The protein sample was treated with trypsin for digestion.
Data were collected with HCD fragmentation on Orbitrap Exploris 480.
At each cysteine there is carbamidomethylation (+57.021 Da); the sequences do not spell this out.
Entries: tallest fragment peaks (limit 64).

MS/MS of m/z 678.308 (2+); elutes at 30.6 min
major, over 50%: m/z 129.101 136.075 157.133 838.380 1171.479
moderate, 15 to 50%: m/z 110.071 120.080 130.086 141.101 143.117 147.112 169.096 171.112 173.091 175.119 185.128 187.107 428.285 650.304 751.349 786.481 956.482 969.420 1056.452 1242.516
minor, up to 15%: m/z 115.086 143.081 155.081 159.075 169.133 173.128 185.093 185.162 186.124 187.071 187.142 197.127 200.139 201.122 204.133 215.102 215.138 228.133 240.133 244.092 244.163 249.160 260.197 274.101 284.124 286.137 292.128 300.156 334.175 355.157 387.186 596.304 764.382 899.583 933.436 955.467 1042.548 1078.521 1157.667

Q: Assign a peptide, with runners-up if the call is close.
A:
- IADSMSTGTMWR, very high

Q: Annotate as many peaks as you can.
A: 157.133 a2, 175.119 y1, 185.128 b2, 274.101 int ADS, 300.156 b3, 387.186 b4, 650.304 y5, 751.349 y6, 838.380 y7, 969.420 y8, 1056.452 y9, 1171.479 y10, 1242.516 y11

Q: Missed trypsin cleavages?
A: The peptide contains none.

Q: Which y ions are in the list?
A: y1, y5, y6, y7, y8, y9, y10 and y11.

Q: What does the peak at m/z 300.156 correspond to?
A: m/z 300.156 is identified as b3, representing the first 3 residues (IAD), charge 1+.